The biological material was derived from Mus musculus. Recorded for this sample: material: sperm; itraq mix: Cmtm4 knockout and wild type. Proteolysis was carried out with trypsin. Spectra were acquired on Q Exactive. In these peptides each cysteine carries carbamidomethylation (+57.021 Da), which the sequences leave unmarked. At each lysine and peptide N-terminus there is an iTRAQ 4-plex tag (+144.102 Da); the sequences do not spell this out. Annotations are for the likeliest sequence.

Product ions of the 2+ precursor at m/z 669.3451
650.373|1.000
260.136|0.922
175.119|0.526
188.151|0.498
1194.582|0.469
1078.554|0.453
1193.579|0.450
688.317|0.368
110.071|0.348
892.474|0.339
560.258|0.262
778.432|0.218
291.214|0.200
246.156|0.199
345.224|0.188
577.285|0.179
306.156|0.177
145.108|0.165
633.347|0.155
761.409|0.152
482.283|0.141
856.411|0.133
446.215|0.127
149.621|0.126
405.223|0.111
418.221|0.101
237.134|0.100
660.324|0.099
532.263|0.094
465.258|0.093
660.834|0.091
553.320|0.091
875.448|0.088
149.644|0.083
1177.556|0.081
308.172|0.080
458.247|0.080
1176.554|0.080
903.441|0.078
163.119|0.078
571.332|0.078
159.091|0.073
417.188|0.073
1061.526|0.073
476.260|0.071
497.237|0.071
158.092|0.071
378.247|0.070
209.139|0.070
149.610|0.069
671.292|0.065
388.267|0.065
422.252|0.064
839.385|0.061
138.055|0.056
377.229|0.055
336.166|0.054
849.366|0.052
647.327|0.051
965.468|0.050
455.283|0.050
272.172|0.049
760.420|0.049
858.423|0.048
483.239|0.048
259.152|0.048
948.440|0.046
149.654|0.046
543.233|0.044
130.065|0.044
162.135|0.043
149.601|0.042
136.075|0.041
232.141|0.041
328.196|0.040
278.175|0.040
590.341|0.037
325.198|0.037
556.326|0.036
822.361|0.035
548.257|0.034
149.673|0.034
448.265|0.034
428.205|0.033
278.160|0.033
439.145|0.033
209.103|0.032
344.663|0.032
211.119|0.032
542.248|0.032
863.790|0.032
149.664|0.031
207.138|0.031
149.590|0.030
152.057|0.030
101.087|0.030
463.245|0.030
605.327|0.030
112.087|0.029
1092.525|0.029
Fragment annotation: 175.119 = y1 +R | 246.156 = y2 +A | 345.224 = y3 +V | 482.283 = y4 +H | 553.320 = y5 +A | 650.373 = y6 +P | 778.432 = y7 +Q | 892.474 = y8 +N | 1078.554 = y9 +W | 260.136 = b1 +D | 446.215 = b2 +W | 560.258 = b3 +N | 688.317 = b4 +Q | 856.411 = b6 +PA | 497.237 = b7++ +H | 1092.525 = b8 +V | 158.092 = y1-NH3 | 328.196 = y3-NH3 | 465.258 = y4-NH3 | 633.347 = y6-NH3 | 761.409 = y7-NH3 | 875.448 = y8-NH3 | 1061.526 = y9-NH3 | 428.205 = b2-H2O | 542.248 = b3-H2O | 543.233 = b3-NH3 | 671.292 = b4-NH3 | 839.385 = b6-NH3 | 232.141 = a1 | 418.221 = a2 | 532.263 = a3 | 660.324 = a4 | 660.834 = precursor-NH3++ | 209.103 = internal-AH | 209.139 = internal-HV-CO | 237.134 = internal-HV | 306.156 = internal-PAH | 308.172 = internal-AHV | 405.223 = internal-PAHV | 476.260 = internal-PAHVA | 110.071 = immonium H | 112.087 = immonium R-NH3 | 159.091 = immonium W | 145.108 = tag ion
Peptide call: DWNQPAHVAR
Confidence: 99%
Alternatives: n/a
PTMs: only the fixed ones
Chemical formula: C56[13C]3H88N19[15N]O16
Precursor error: -0.1 ppm
Share of listed intensity explained: 64%
Backbone bonds with an ion: 9 of 9
Protein match: Protein 4.2 (Epb42, P49222)
Protein positions: 204-213
Taxon: Mus musculus
Precursor neutral mass: 1336.676 Da
Order not shown by the fragments: none